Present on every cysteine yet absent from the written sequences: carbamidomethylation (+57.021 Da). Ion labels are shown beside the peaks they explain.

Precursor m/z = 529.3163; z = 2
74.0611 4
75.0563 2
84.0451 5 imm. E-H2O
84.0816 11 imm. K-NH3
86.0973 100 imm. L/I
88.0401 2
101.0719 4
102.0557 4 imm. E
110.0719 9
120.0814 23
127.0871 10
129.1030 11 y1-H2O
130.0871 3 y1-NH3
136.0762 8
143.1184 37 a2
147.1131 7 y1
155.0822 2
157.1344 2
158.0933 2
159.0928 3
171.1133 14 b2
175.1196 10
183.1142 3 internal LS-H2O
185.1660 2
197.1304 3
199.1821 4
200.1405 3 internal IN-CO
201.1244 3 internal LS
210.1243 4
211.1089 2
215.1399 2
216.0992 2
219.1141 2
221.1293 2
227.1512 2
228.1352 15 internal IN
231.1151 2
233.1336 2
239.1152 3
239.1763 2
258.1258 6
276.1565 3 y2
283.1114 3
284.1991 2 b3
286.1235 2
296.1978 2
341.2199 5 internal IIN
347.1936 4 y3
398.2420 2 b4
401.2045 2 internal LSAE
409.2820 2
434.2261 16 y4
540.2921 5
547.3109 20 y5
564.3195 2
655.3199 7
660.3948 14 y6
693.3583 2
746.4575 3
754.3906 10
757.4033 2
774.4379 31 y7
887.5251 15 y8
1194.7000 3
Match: GIINILSAEK
ID confidence: 99%
Monoisotopic mass: 1056.6179 Da; Bonds covered: 8 of 9; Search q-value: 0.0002

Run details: Species: Enterobacter cloacae. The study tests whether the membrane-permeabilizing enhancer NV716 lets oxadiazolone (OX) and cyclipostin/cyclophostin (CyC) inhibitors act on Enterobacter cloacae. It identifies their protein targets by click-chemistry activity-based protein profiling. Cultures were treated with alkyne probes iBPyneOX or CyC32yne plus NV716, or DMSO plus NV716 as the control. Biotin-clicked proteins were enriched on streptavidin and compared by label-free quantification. Sample details: strain: ATCC 23355; material: cell lysate; extract: streptavidin enrichment of click-labelled proteins. Digestion protease: trypsin. MS/MS acquired on Q Exactive Plus. Fragment m/z values are singly charged equivalents where a charge could be assigned, and as recorded otherwise.